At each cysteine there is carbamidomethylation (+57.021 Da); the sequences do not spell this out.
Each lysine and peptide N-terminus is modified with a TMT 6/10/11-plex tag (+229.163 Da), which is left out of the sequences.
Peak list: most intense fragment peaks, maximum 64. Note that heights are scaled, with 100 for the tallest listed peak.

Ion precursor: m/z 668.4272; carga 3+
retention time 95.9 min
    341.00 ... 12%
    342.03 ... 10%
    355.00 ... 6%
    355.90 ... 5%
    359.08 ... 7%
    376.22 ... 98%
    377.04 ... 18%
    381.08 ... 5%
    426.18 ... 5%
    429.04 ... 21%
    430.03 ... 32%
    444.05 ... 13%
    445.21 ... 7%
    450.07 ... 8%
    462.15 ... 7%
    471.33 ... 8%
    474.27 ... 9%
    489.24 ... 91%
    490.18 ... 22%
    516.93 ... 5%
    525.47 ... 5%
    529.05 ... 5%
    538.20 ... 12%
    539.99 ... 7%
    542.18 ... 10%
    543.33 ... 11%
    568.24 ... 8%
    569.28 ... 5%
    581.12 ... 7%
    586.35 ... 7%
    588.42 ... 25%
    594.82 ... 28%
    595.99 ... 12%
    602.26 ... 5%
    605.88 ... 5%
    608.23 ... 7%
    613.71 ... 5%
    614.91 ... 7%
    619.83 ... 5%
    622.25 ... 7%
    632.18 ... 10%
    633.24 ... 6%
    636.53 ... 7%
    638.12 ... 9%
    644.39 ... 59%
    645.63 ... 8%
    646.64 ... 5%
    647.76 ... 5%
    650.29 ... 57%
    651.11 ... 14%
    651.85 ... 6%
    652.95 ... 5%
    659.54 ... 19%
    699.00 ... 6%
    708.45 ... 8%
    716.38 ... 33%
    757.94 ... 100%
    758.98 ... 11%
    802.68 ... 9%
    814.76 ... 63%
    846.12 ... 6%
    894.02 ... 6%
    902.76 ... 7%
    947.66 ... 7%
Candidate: LSQYLIQLVQVLK (95%)
Modified residues: only the fixed ones
Formula: C89[13C]8H165N19[15N]2O23
Calculated mass: 2002.2596 Da
Share of listed intensity explained: 55%
Bonds covered: 7 of 12
Residues whose order the peaks leave open: L1-I6
Ions assigned: y1 (376.22); y2 (489.24); y3 (588.42); y4 (716.38); b6++ (474.27); b7++ (538.20); b8++ (594.82); b9++ (644.39); b10++ (708.45); b11++ (757.94); b12++ (814.76); y1 isotope (377.04); y2 isotope (490.18)

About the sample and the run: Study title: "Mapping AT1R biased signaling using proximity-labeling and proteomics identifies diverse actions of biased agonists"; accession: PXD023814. Species: Homo sapiens. Conditions of this sample: material: cells (streptavidin-enriched proximity-labeled proteins); genotype: doxycycline-inducible AT1R-APEX overexpression; extract: biotin-streptavidin enrichment; method: TMT multiplexed labeling, Orbitrap. Proteolysis: trypsin. Acquired with CID fragmentation. Fragment tolerance: 0.5 m/z.